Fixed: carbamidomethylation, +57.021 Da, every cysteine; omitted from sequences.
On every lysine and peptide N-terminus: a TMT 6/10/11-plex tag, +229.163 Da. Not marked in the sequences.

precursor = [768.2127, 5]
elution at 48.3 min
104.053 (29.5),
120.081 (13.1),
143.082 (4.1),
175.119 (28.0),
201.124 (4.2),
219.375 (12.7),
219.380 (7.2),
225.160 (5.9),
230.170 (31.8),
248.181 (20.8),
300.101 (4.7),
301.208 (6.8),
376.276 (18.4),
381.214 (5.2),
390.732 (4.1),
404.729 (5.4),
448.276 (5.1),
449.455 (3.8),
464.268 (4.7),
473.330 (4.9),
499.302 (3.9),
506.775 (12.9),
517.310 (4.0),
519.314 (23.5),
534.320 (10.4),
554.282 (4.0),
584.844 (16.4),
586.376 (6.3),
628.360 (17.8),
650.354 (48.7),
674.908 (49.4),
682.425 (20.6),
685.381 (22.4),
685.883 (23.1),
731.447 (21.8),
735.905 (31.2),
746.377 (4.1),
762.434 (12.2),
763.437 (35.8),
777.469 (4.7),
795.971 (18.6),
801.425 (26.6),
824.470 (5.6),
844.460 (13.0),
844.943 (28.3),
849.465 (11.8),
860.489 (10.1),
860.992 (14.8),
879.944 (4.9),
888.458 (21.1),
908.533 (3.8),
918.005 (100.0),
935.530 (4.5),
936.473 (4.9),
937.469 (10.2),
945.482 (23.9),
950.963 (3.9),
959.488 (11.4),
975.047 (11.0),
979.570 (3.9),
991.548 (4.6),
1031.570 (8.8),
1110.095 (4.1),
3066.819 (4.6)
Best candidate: AFAMIIDKLEEDINSSMTNSTAASRPPVTLR, almost certain
Modified residues: only the fixed ones; Theoretical neutral mass: 3836.0218 Da; Mass error: +1.4 ppm; Bonds covered: 22 of 30; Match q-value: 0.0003; Source protein: Poly(rC)-binding protein 1 (PCBP1, Q15365)
Assigned peaks:
mz,ion
104.053,immonium M
120.081,immonium F
143.082,internal-AA
175.119,y_1+
201.124,internal-VT
230.170,cleaved tag
301.208,b_1+
448.276,b_2+
519.314,b_3+
534.320,y_10++
584.844,y_11++
586.376,internal-IDK
628.360,y_12++
650.354,b_4+
674.908,b_8++
682.425,y_6+
685.381,y_13++
685.883,y_13++ M+1
731.447,b_9++
735.905,y_14++
763.437,b_5+
795.971,b_10++
801.425,y_15++
844.943,y_16++
860.489,b_11++
860.992,b_11++ M+1
879.944,y_17-NH3++
888.458,y_17++
908.533,y_8-NH3+
918.005,b_12++
936.473,y_18-H2O++
945.482,y_18++
979.570,y_9-NH3+
991.548,b_7+
1031.570,b_14++
1110.095,b_16-NH3++

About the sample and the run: The sample material stems from Homo sapiens. Proteolysis: trypsin. Fragmentation mode: HCD.